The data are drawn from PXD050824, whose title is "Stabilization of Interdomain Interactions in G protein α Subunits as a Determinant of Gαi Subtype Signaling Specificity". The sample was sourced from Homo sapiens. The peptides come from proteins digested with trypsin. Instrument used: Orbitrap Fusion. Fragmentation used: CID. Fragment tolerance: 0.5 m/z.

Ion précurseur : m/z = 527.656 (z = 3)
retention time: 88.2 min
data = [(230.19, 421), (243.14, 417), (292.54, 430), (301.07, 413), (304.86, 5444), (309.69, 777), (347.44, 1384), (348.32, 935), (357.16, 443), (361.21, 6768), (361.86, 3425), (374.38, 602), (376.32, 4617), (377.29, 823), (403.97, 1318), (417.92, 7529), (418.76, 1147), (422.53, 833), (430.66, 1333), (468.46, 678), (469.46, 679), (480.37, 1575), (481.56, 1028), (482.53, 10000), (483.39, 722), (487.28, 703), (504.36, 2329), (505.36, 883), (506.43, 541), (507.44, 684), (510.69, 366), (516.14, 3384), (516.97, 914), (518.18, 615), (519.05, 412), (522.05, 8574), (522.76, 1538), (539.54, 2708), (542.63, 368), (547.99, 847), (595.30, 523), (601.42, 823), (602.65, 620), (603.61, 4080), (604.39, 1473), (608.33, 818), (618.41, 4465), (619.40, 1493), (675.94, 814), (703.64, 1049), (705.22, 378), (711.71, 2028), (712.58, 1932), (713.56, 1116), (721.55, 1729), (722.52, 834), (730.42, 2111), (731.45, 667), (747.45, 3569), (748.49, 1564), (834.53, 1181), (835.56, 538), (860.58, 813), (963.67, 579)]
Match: (tmt)-LHQLLENQK(tmt) (high)
Elemental formula: C65[13C]8H123N17[15N]2O19 | Backbone bonds with an ion: 7 of 8 | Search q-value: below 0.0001 | Organism: Homo sapiens
Matched peaks: 376.32 (y1), 504.36 (y2), 618.41 (y3), 309.69 (y3++), 747.45 (y4), 374.38 (y4++), 860.58 (y5), 430.66 (y5++), 480.37 (b2), 608.33 (b3), 304.86 (b3++), 721.55 (b4), 361.21 (b4++), 834.53 (b5), 417.92 (b5++), 963.67 (b6), 482.53 (b6++), 539.54 (b7++), 603.61 (b8++), 601.42 (y3-NH3), 730.42 (y4-NH3), 522.05 (precursor-H2O+++), 377.29 (y1 13C), 505.36 (y2 13C), 619.40 (y3 13C), 722.52 (b4 13C), 731.45 (y4-NH3 13C), 748.49 (y4 13C), 835.56 (b5 13C)